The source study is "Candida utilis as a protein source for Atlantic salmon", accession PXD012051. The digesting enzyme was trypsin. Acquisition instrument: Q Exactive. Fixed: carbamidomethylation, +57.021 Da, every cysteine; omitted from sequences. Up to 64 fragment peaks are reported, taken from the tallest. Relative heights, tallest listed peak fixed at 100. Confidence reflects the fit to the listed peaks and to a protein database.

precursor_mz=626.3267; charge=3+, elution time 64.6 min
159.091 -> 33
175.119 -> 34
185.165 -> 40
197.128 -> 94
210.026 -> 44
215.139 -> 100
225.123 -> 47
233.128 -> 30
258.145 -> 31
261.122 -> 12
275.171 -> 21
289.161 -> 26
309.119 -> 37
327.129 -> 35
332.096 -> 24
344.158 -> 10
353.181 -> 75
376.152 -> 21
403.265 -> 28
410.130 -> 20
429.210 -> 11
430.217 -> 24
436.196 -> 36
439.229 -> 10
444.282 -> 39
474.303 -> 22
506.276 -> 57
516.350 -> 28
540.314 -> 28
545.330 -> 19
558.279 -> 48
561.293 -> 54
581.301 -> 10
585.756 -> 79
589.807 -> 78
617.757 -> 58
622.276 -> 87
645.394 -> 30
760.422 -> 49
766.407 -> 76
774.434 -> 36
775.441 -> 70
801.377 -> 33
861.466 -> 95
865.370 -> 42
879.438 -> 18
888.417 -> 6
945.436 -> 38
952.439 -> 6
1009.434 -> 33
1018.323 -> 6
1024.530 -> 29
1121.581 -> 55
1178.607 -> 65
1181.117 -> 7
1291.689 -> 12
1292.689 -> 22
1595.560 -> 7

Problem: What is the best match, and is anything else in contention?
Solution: ELQSQLGPYTDELKQK - 99%

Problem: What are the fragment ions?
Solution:
215.139  a_2
225.123  b_2-H2O
258.145  y_2-NH3
275.171  y_2
344.158  internal QSQ
353.181  b_3-H2O
403.265  y_3
516.350  y_4
561.293  y_9++
581.301  y_10-NH3++
589.807  y_10++
645.394  y_5
760.422  y_6
861.466  y_7
1024.530  y_8
1121.581  y_9
1178.607  y_10
1291.689  y_11